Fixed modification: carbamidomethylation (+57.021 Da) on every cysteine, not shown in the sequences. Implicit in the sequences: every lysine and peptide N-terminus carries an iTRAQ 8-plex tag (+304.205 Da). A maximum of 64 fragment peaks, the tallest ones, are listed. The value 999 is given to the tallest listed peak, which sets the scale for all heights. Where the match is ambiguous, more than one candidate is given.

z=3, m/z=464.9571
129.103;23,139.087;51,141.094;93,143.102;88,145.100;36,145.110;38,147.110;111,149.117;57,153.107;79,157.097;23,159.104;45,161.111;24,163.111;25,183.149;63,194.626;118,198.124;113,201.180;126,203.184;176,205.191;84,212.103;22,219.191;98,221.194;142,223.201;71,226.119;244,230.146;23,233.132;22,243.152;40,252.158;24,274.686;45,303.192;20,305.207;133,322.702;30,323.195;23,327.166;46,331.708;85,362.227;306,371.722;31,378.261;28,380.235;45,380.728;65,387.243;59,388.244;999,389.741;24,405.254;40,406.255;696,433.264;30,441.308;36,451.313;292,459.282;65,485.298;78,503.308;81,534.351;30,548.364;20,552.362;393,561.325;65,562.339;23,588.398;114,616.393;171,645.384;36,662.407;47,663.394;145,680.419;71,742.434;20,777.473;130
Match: TPIPQTK
Reliability: 0.99
Modifications: only the fixed ones
Monoisotopic mass: 1391.8598 Da
Error: -7.4 ppm
Share of listed intensity explained: 39%
Cleavages seen: 6 of 6
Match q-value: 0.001
Fragment annotation: 406.255 b1 | 552.362 y2 | 451.313 y1 | 616.393 b3 | 663.394 y3-NH3 | 777.473 y4 | 588.398 a3 | 331.708 y3-H2O++ | 503.308 b2 | 485.298 b2-H2O | 680.419 y3 | 380.728 y4-NH3++ | 459.282 precursor-NH3+++ | 662.407 y3-H2O | 327.166 int. PQT | 380.235 y4-H2O++ | 534.351 y2-H2O | 378.261 a1

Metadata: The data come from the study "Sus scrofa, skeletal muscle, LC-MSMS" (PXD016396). Organism(s): Sus scrofa domesticus. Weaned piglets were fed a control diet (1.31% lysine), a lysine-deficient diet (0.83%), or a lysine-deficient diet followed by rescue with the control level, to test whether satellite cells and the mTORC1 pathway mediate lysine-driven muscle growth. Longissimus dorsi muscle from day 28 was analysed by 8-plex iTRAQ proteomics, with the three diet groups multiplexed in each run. Experimental condition: run type: fraction series; strain: Duroc x Landrace x Large White crossbred; material: longissimus dorsi skeletal muscle; multiplexed diets: control (1.31% lysine), lysine deficiency (0.83% lysine), lysine rescue, pooled reference; fraction: 14. The proteins were cleaved with trypsin. For these measurements the instrument was Orbitrap Fusion and fragmentation was done by HCD.